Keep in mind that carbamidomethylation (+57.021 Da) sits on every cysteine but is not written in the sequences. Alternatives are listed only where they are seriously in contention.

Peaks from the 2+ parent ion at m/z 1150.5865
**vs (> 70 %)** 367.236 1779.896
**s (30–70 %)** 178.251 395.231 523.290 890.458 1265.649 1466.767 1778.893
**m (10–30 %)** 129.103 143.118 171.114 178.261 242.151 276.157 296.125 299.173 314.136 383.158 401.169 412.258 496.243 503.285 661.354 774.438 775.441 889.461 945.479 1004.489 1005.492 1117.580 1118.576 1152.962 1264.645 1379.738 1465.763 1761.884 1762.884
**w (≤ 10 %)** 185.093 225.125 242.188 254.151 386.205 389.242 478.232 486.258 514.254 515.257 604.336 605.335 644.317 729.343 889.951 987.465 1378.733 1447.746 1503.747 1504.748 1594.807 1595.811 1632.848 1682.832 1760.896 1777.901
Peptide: [Gln->pyro-Glu]-QLGLQPSESIFLDDLGTNLKE (confidence 99%)
Chemical formula: C102H162N24O36 | Monoisotopic mass: 2299.1584 Da | Precursor mass error: +0.0 ppm | Matched intensity: 49% | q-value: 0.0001 | Observed mass: 2299.158 Da | Order taken from the database: Q1-L2, G3-L4, P6-I10, K20-E21
Explained peaks: a4 367.24; b17-H2O 1779.90; b4 395.23; b5 523.29; y2 276.16; y11 1264.65; int. PSES 401.17; y6 661.35; y7 774.44; int. GLQ 299.17; int. LGLQ 412.26; int. PSE 314.14; int. PSE-H2O 296.13; y9 1004.49; y4 503.29; y10 1117.58; y8 889.46; y4-NH3 486.26; y16 1777.90; y3 389.24; int. LGTN 386.21; int. PSESI 514.25; b2 225.13; y5 604.34; y9-NH3 987.47; y13-NH3 1447.75; a3 254.15

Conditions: The sample originates from Homo sapiens. HA/SBP-tagged ACAD10 affinity-purified from HepG2 lysate with anti-HA or streptavidin beads; S-Trap digestion with trypsin/LysC; nano-LC reversed-phase C18 gradient; Orbitrap Fusion Lumos DDA with HCD, Orbitrap MS1/MS2; Proteome Discoverer Sequest search. Sample conditions: material: cell lysate affinity pull-down; extract: anti-HA pull-down. MS instrument: Orbitrap Fusion Lumos | fragmentation: HCD.